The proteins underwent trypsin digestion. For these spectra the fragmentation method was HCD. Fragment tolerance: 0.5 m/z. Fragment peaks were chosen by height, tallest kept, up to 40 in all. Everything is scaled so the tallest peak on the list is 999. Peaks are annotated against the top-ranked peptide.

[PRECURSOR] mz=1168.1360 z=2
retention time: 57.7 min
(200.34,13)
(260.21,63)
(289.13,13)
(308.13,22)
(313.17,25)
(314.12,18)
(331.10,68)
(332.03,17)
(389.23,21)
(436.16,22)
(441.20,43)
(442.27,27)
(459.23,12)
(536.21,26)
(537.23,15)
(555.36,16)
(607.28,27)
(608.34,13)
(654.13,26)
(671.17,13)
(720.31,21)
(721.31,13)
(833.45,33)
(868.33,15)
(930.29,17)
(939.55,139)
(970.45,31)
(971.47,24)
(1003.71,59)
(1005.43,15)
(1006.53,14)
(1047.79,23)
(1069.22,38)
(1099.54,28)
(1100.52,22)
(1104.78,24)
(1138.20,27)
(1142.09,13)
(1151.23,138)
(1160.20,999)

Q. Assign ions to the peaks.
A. 389.23 y3 +TIR, 536.21 y4 +F, 607.28 y5 +A, 720.31 y6 +L, 833.45 y7 +L, 970.45 y8 +H, 1099.54 y9 +E, 331.10 b3 +QAM, 313.17 b3-H2O, 441.20 b4-H2O, 654.13 b6-NH3, 868.33 b8-NH3, 1005.43 b9-NH3, 608.34 y5 iso1, 971.47 y8 iso1, 1100.52 y9 iso1

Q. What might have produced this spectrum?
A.
1. QAMKPDTIHTLEHLLAFTIR [confident, 99%]